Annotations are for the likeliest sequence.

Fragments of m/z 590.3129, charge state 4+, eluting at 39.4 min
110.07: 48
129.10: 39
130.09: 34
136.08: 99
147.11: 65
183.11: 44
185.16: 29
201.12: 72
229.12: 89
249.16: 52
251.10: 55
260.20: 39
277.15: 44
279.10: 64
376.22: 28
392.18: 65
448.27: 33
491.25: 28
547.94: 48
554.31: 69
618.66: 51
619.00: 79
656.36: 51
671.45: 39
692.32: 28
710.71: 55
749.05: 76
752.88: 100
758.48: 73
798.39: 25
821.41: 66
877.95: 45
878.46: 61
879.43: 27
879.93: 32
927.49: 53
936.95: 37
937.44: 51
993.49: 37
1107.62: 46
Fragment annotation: 752.88: y(14)^2, 136.08: immonium Y, 229.12: b(2), 619.00: y(17)^3 13C, 749.05: y(20)^3, 758.48: y(8), 201.12: a(2), 554.31: y(11)^2, 821.41: y(15)^2, 392.18: b(3), 147.11: y(1), 279.10: int(DY), 878.46: y(16)^2 13C, 710.71: y(19)^3, 251.10: int(DY-CO), 927.49: y(17)^2, 249.16: int(YL-CO), 618.66: y(17)^3, 656.36: y(18)^3, 547.94: y(15)^3, 110.07: immonium H, 1107.62: y(11), 877.95: y(16)^2, 277.15: int(YL), 671.45: y(7), 129.10: y(1)-H2O, 260.20: y(2), 993.49: b(18)^2, 130.09: y(1)-NH3, 448.27: y(9)^2, 376.22: int(YLV), 491.25: int(DYLV)
First choice: IDYLVIHHMEPDHSGGLALLK
Probability correct: 0.99
Close rivals: -
Monoisotopic mass: 2357.2202 Da | Precursor error: +1.0 ppm | Explained intensity: 87% | Bonds covered: 14 of 20 | Order not fixed by the main ion series: H8-E10, P11-D12, G15-A18

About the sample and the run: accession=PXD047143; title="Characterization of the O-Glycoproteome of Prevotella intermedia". The sample was sourced from Prevotella intermedia ATCC 25611 = DSM 20706. Digestion was done with trypsin. Mass spectrometer used: Orbitrap Fusion Lumos.